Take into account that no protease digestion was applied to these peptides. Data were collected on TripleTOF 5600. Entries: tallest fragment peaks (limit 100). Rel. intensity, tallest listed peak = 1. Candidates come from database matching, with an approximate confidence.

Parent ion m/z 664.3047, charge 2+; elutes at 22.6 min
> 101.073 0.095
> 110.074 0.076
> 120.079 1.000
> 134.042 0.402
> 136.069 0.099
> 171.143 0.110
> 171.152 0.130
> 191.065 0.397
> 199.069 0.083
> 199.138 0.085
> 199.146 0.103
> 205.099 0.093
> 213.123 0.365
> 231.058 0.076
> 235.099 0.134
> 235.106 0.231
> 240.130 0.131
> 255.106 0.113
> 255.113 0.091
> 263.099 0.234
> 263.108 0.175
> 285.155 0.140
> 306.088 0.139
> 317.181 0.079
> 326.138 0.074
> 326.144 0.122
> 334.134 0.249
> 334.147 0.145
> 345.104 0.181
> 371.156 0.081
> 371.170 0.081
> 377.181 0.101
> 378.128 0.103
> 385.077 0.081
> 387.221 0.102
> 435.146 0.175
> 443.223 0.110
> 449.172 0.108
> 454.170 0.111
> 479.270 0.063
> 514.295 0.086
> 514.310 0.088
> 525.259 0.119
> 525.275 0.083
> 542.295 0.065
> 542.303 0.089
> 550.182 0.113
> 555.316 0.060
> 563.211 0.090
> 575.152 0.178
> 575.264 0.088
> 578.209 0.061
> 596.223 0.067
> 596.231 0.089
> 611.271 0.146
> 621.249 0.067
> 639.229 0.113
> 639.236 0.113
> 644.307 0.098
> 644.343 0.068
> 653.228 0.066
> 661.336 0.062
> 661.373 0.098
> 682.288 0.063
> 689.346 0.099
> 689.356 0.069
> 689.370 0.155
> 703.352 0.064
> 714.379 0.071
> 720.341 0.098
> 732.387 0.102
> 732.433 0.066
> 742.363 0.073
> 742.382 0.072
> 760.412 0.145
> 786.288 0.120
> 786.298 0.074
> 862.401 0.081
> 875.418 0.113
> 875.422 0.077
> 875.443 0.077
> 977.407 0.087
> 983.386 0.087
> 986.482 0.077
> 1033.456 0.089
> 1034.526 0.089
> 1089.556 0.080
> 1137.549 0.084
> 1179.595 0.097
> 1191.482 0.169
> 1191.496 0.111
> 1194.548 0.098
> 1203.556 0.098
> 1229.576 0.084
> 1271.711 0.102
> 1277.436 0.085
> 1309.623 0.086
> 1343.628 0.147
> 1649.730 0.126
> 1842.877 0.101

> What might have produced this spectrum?
1) VVGQSAFADFDGD	0.99

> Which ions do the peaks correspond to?
101.073 Q immonium; 120.079 F immonium; 134.042 y1; 171.152 a2; 191.065 y2; 199.146 b2; 285.155 VGQ internal; 306.088 y3; 334.147 FAD internal; 377.181 SAFA internal; 378.128 DFD internal; 435.146 y4-H2O; 449.172 ADFD internal; 514.295 a6; 525.259 b6-NH3; 542.295 b6; 550.182 y5-H2O; 639.229 y6; 661.373 a7; 689.356 b7; 742.382 b8-H2O; 760.412 b8; 786.298 y7; 875.422 b9; 1137.549 b11; 1194.548 b12

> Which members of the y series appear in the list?
y1, y2, y3, y6 and y7.

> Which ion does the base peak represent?
The ion observed at m/z 120.079 is F immonium. It represents the immonium ion of phenylalanine.